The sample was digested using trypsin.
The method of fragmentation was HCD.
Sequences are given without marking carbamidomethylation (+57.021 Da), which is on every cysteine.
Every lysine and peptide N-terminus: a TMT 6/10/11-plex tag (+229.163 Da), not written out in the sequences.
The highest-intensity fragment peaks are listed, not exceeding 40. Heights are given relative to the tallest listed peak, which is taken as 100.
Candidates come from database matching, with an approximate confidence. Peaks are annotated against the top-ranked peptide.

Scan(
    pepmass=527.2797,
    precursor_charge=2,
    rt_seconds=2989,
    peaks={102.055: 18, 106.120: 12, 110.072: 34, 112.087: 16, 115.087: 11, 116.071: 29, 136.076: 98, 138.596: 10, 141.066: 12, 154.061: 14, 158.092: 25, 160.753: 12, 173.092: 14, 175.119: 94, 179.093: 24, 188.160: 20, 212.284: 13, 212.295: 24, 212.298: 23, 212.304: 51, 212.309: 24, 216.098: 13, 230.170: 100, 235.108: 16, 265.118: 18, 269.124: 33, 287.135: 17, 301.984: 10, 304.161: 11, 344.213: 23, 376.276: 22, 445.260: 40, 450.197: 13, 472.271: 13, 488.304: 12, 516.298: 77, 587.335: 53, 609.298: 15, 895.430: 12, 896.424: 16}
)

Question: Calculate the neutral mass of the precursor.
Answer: M = (m/z − 1.00728) × 2 = 1052.545 Da.

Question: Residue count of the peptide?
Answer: It has 7 residues.

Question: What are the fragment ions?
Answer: 175.119 (y1), 304.161 (y2), 609.298 (y5), 344.213 (b1), 445.260 (b2), 516.298 (b3), 587.335 (b4), 158.092 (y1-NH3), 287.135 (y2-NH3), 450.197 (y3-NH3), 488.304 (a3), 173.092 (int(TA)), 235.108 (int(AY)), 102.055 (immonium E), 112.087 (immonium R-NH3), 136.076 (immonium Y), 230.170 (intact tag)

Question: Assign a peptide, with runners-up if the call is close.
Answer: NTAAYER 0.99

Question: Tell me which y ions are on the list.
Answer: y1, y2 and y5.